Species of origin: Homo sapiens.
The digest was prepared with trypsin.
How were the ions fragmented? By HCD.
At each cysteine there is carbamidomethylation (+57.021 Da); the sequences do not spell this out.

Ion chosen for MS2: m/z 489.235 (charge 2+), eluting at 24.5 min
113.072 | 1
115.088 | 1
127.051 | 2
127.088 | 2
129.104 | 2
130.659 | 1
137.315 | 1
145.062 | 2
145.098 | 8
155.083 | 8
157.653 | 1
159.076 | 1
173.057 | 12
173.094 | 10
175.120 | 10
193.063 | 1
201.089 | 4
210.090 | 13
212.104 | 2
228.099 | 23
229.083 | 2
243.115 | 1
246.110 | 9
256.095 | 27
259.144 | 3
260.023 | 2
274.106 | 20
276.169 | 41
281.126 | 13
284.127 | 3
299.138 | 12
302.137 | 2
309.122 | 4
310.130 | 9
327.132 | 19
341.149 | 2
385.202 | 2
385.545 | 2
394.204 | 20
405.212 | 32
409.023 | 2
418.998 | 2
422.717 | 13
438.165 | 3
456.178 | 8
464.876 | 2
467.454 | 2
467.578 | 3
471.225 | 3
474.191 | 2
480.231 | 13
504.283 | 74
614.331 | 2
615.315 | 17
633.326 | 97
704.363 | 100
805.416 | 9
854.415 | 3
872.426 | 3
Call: DGTAEVETR (prob. 99%)
Calculated mass: 976.4462 Da
Matched intensity: 82%
Bonds covered: 7 of 8
Source protein: Transcription factor IIIB 50 kDa subunit (BRF2, Q9HAW0)
Position in protein: 314-322
Organism: Homo sapiens
Measured neutral mass: 976.455 Da
Marked peaks:
113.072 | 1 = n/a
115.088 | 1 = n/a
127.051 | 2 = n/a
127.088 | 2 = n/a
129.104 | 2 = n/a
130.659 | 1 = n/a
137.315 | 1 = n/a
145.062 | 2 = a2
145.098 | 8 = int. TA-CO
155.083 | 8 = int. TA-H2O
157.653 | 1 = n/a
159.076 | 1 = int. GT
173.057 | 12 = b2
173.094 | 10 = int. TA
175.120 | 10 = y1
193.063 | 1 = n/a
201.089 | 4 = int. AE
210.090 | 13 = n/a
212.104 | 2 = n/a
228.099 | 23 = n/a
229.083 | 2 = n/a
243.115 | 1 = n/a
246.110 | 9 = a3
256.095 | 27 = b3-H2O
259.144 | 3 = y2-NH3
260.023 | 2 = n/a
274.106 | 20 = b3
276.169 | 41 = y2
281.126 | 13 = n/a
284.127 | 3 = int. TAE-H2O
299.138 | 12 = n/a
302.137 | 2 = int. TAE
309.122 | 4 = n/a
310.130 | 9 = n/a
327.132 | 19 = b4-H2O
341.149 | 2 = n/a
385.202 | 2 = n/a
385.545 | 2 = n/a
394.204 | 20 = y7-H2O++
405.212 | 32 = y3
409.023 | 2 = n/a
418.998 | 2 = n/a
422.717 | 13 = y8-H2O++
438.165 | 3 = n/a
456.178 | 8 = b5-H2O
464.876 | 2 = n/a
467.454 | 2 = n/a
467.578 | 3 = n/a
471.225 | 3 = n/a
474.191 | 2 = b5
480.231 | 13 = p-H2O++
504.283 | 74 = y4
614.331 | 2 = n/a
615.315 | 17 = y5-H2O
633.326 | 97 = y5
704.363 | 100 = y6
805.416 | 9 = y7
854.415 | 3 = n/a
872.426 | 3 = n/a